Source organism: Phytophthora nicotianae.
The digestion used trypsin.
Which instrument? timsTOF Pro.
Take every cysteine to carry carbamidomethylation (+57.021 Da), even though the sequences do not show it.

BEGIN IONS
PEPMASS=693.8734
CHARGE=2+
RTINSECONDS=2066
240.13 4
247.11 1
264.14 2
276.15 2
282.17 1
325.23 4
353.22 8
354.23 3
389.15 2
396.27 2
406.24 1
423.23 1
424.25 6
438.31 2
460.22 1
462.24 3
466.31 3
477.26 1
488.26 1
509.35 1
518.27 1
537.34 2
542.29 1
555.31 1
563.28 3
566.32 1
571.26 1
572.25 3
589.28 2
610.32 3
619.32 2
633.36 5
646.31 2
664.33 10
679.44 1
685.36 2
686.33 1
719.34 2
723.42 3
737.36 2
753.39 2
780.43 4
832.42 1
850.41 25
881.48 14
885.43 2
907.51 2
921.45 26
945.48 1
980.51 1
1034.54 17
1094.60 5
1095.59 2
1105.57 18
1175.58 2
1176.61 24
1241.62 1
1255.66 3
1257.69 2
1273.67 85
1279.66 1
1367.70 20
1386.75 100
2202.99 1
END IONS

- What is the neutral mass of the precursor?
  A neutral mass of 1385.732 Da follows from (m/z − 1.00728) × 2.

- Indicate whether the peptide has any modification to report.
  No, none.

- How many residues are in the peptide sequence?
  12 residues.

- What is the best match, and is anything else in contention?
  IPAALAWTTWEK - confident, 99%

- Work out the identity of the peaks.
  240.13 PAA internal
276.15 y2
325.23 a4
353.22 b4
438.31 a5
460.22 AWTT internal
462.24 y3
466.31 b5
537.34 b6
563.28 y4
664.33 y5
685.36 precursor-NH3²⁺
723.42 b7
850.41 y6
907.51 b9-H2O
921.45 y7
1034.54 y8
1105.57 y9
1176.61 y10
1255.66 y11-H2O
1273.67 y11
1386.75 precursor
Apparently also in the isolation window: QYNVTFPLFEK, 2+, precursor 693.36. Ions: y3 423.23, y5 633.36, y6 780.43, y7 881.48, y9 1094.60